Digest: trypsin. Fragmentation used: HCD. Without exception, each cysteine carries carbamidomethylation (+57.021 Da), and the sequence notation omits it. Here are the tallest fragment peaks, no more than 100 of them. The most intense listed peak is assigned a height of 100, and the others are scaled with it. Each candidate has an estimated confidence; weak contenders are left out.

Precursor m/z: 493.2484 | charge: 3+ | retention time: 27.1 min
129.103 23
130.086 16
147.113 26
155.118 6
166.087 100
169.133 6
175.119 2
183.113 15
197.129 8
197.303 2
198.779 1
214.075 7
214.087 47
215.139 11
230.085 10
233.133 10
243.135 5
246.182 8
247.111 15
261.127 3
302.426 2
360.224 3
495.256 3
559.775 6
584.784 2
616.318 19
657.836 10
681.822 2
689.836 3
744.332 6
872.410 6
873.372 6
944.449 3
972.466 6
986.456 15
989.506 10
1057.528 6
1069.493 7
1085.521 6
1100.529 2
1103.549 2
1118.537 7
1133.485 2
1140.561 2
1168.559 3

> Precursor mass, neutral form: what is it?
The calculation (m/z − 1.00728) × 3 returns 1476.723 Da.

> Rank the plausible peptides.
1) VM[+15.9949]LESEREQNVK, probability 0.99

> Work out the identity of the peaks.
y1 +K 147.113, y2 +V 246.182, y3 +N 360.224, y8 989.506, y8^2 495.256, y9 +E 1118.537, y9^2 559.775, y10^2 +L 616.318, y11^2 +M[+15.9949] 689.836, b2 +VM[+15.9949] 247.111, y1-H2O 129.103, y1-NH3 130.086, y9-H2O 1100.529, y11-CH4SO^2 657.836, b2-CH4SO 183.113, b10-CH4SO 1168.559

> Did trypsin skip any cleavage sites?
Missed cleavages: 1; C-terminal to R7.

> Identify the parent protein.
Transport and Golgi organization protein 1 homolog (MIA3, Q5JRA6, Homo sapiens), residues 1288 to 1299.